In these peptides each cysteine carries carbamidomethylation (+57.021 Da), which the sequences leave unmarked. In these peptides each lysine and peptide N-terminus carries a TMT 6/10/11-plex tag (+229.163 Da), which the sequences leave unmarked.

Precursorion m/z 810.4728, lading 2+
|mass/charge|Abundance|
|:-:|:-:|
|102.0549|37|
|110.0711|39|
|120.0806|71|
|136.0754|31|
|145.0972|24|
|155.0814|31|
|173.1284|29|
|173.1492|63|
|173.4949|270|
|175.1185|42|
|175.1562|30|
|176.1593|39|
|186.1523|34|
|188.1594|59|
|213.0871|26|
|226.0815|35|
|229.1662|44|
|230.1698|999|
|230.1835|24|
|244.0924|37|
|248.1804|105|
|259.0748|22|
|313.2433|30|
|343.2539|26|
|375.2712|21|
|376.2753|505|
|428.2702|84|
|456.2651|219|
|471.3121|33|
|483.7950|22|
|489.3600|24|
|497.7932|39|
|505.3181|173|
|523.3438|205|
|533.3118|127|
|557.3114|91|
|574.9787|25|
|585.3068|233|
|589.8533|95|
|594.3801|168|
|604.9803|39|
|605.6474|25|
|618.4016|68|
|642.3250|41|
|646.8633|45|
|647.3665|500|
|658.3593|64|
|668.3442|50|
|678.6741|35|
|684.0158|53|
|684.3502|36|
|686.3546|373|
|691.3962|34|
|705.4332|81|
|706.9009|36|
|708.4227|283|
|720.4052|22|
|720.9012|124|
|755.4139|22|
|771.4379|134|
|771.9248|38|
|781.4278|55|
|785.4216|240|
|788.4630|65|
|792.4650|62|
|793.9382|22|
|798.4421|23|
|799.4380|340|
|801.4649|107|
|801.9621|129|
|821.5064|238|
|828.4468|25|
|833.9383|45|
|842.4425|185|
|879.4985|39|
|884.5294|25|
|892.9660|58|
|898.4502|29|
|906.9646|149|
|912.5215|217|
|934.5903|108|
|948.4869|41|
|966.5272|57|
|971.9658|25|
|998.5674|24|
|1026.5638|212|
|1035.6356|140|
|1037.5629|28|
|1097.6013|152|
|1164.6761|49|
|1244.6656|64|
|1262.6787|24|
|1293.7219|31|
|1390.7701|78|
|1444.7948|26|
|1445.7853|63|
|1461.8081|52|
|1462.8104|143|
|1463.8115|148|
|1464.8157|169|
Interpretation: PEETILNAFK, very high, 99%
Modifications: only the fixed ones
Backbone bonds with an ion: 9 of 9
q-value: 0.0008
Observed mass: 1618.931 Da
Cleavage: one end was not made by the enzyme
Stretches of unproven order: none
Fragment matches:
230.17,cleaved tag
376.28,y1
647.37,y9^2+
686.35,b4
799.44,b5
708.42,y4
821.51,y5
585.31,b3
456.27,b2
912.52,b6
1026.56,b7
523.34,y2
594.38,y3
1097.60,b8
1035.64,y7
771.44,a5
801.96,prec-NH3^2+
934.59,y6
801.46,prec-H2O^2+
557.31,a3
428.27,a2
120.08,F immonium
658.36,a4
1244.67,b9
781.43,b5-H2O
668.34,b4-H2O
1164.68,y8
102.05,E immonium
691.40,y4-NH3
1293.72,y9
884.53,a6
998.57,a7

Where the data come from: Sample source (organism): Sus scrofa domesticus. Experimental condition: strain: Large White; material: myocardial tissue. Digestion protease: trypsin. Acquired on Orbitrap Fusion with HCD.